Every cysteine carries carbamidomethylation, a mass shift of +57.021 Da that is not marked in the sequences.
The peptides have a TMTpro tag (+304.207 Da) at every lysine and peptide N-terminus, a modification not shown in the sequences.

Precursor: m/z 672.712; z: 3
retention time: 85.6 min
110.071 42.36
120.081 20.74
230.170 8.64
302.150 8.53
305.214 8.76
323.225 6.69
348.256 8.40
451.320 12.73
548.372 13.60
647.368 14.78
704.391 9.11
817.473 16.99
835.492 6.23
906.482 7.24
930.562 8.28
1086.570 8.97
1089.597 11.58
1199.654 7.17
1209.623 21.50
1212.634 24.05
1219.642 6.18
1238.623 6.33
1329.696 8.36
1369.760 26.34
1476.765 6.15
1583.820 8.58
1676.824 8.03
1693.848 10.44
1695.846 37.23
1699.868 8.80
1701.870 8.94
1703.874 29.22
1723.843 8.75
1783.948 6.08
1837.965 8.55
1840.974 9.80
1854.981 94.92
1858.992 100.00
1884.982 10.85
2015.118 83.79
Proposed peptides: no peptide assigned

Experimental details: The sample material stems from Rattus norvegicus. Sample conditions: material: hippocampus; time: aged (70 weeks old at start); tmt mix: ethanol gavage and water gavage rats; fraction: 20. Cleaved with trypsin. Mass spectrometer used: Q Exactive HF.